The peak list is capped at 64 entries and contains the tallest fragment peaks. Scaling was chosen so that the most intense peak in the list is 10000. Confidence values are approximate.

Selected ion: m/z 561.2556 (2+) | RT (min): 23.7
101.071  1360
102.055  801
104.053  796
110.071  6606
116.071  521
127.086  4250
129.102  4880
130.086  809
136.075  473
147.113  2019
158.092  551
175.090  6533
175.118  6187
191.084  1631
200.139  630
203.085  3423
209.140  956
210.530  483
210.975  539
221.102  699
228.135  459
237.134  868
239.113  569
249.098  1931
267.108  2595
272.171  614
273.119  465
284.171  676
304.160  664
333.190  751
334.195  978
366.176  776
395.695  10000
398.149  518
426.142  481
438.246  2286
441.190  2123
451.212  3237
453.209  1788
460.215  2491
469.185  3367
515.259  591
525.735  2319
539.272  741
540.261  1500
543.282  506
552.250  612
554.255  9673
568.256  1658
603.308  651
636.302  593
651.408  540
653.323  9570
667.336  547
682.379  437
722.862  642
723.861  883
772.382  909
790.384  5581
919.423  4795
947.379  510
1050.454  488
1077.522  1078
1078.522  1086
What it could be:
1. AMEHVTYDR (0.99)
Chemical formula: C47H72N14O16S; Explained intensity: 73%; Bonds covered: 7 of 8; From protein: Glutamate decarboxylase (Mp_5g24130, A0AAF6BLQ4); Peptide ends: one end was not made by the enzyme; Stretches of unproven order: Y7-D8
Marked peaks:
102.06,Imm-E
104.05,Imm-M
110.07,Imm-H
136.08,Imm-Y
158.09,y1-17
175.09,a2
175.12,y1
203.09,b2
209.14,internal-HV-28
237.13,internal-HV
239.11,internal-EH-28
249.10,internal-EH-18
267.11,internal-EH
273.12,y2-17
366.18,internal-EHV
395.70,y6^2+
398.15,internal-MEH
441.19,a4
451.21,y7-18^2+
453.21,y3
460.22,y7^2+
469.19,b4
525.74,y8^2+
540.26,a5
552.25,precursor-18^2+
554.26,y4
568.26,b5
636.30,y5-17
653.32,y5
790.38,y6
919.42,y7

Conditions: Sample organism: Marchantia polymorpha. Conditions of this sample: run type: fraction series; material: thallus with rhizoids; pooled conditions: Tak-1, Tak-2, Mpfer-1, Mpmri-1; extract: strong cation exchange fractionation; fraction: SCX fraction 8. Proteins were proteolysed with trypsin. These are HCD spectra acquired on Q Exactive Plus.